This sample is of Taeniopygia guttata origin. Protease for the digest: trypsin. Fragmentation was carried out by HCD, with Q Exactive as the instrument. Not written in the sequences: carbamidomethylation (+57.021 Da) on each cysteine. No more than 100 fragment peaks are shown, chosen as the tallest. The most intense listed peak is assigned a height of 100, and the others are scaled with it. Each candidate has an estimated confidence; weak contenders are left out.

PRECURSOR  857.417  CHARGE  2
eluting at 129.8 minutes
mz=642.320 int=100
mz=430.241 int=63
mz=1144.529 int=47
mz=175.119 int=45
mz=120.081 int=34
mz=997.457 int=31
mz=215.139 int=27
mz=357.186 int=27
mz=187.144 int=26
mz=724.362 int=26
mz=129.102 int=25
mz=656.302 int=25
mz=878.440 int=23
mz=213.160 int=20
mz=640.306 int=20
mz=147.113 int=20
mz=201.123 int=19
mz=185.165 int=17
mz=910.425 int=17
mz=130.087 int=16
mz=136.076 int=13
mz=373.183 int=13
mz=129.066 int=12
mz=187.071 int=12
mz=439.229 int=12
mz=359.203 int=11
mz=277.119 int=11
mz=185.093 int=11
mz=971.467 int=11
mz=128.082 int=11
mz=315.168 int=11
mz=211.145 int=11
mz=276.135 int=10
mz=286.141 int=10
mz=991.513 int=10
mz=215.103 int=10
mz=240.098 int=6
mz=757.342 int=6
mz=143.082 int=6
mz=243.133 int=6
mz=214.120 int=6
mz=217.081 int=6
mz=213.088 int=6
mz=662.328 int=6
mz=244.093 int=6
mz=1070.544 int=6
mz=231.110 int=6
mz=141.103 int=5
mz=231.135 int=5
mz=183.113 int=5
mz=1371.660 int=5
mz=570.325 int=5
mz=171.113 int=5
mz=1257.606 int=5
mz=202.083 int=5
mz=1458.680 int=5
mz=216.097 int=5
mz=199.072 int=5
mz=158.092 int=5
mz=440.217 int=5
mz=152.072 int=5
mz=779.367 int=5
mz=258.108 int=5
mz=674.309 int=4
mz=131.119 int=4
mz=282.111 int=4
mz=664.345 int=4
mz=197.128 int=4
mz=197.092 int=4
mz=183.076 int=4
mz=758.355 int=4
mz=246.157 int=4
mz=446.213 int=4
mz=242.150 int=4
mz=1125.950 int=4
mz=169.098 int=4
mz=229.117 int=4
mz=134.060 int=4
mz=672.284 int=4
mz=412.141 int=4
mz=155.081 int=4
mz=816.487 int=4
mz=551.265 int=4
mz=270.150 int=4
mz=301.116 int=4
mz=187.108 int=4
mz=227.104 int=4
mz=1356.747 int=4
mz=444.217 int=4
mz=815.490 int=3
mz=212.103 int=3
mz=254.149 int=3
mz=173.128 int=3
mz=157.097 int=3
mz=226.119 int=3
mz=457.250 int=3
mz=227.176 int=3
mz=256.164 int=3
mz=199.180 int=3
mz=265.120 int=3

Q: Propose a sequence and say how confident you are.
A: AAISNLFSGEPTSYTR
Probability: 90%

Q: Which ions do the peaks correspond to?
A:
120.081  F immonium
136.076  Y immonium
143.082  b2
158.092  y1-17
175.119  y1
256.164  b3
286.141  internal PTS
315.168  internal ISN
439.229  y3
440.217  b5-17
570.325  b6
724.362  y6
910.425  y8
997.457  y9
1144.529  y10
1257.606  y11
1371.660  y12
1458.680  y13